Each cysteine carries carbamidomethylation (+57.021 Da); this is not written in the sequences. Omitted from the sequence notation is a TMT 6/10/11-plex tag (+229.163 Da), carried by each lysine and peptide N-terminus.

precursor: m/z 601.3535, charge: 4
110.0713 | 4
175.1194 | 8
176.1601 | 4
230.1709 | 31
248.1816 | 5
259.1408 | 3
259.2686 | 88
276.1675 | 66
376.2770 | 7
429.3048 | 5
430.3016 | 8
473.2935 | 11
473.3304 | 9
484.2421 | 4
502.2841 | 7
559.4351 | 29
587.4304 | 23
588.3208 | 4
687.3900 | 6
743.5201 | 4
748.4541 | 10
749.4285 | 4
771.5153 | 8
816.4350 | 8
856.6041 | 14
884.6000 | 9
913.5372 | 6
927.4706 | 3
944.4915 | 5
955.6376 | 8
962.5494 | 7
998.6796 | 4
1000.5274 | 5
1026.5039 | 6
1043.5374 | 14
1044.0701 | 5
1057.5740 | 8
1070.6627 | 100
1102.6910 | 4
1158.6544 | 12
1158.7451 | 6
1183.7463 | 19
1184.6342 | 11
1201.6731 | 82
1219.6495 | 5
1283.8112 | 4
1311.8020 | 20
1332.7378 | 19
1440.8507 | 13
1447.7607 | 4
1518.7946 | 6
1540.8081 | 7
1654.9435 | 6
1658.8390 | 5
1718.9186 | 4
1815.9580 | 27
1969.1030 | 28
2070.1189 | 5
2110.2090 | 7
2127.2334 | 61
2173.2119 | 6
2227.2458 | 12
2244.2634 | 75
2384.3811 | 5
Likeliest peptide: KPSLADIQEVDKDTR
Assignment confidence: firm, 99%
Other possibilities: nothing close
Elemental formula: C96[13C]12H183N24[15N]3O33; Theoretical neutral mass: 2401.3785 Da; Matched intensity: 54%; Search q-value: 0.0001; From protein: 1-deoxy-D-xylulose 5-phosphate reductoisomerase (dxr, O31753); Position in protein: 361-375
Peak labels: {"175.1194": "y_1+ +R", "276.1675": "y_2+ +T", "748.4541": "y_4+ +KD", "962.5494": "y_6+ +VD", "1219.6495": "y_8+ +QE", "1332.7378": "y_9+ +I", "1447.7607": "y_10+ +D", "1518.7946": "y_11+ +A", "1718.9186": "y_13+ +SL", "1815.9580": "y_14+ +P", "587.4304": "b_1+ +K", "771.5153": "b_3+ +PS", "884.6000": "b_4+ +L", "955.6376": "b_5+ +A", "1070.6627": "b_6+ +D", "1183.7463": "b_7+ +I", "1311.8020": "b_8+ +Q", "1440.8507": "b_9+ +E", "1654.9435": "b_11+ +VD", "2127.2334": "b_13+ +KD", "259.1408": "y_2-NH3+", "2110.2090": "b_13-NH3+", "559.4351": "a_1+", "743.5201": "a_3+", "856.6041": "a_4+", "1283.8112": "a_8+", "473.2935": "int DK", "484.2421": "int PSLAD", "588.3208": "int DKD", "687.3900": "int VDKD", "230.1709": "tag ion"}

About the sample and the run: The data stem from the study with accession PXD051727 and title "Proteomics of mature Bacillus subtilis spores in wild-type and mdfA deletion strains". The biological source of the sample is Bacillus subtilis PY79. Experimental condition: strain: PY79; material: mature spores; extract: high pH reversed-phase peptide fraction; fraction: 4. Digestion of the proteins employed trypsin. Spectra from Orbitrap Fusion.